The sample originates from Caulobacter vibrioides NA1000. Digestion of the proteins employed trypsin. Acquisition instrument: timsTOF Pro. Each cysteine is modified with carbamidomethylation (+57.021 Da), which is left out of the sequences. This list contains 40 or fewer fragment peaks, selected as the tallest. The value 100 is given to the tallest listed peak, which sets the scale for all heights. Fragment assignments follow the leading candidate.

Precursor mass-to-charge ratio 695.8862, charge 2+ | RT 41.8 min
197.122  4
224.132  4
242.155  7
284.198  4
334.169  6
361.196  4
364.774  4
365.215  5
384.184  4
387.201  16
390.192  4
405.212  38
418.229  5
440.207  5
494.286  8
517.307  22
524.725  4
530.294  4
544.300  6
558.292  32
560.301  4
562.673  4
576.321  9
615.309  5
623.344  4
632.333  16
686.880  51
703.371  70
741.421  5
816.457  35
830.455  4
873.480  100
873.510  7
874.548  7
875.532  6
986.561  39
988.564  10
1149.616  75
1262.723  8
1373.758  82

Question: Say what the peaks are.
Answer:
517.307	y4
632.333	y5 +D
703.371	y6 +A
816.457	y7 +L
873.480	y8 +G
986.561	y9 +L
1149.616	y10 +Y
1262.723	y11 +L
405.212	b3 +QLY
615.309	y5-NH3
623.344	y11-NH3^2+
387.201	b3-H2O
558.292	b5-NH3
741.421	b7-H2O
686.880	parent-H2O^2+
284.198	LGL internal

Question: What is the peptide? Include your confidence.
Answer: QLYLGLADQTLR
Confidence: 99%
Other possibilities: none found

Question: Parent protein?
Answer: Phosphate-binding protein (CCNA_01583, A0A0H3C9T4), residues 130 to 141.

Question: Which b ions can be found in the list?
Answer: b3.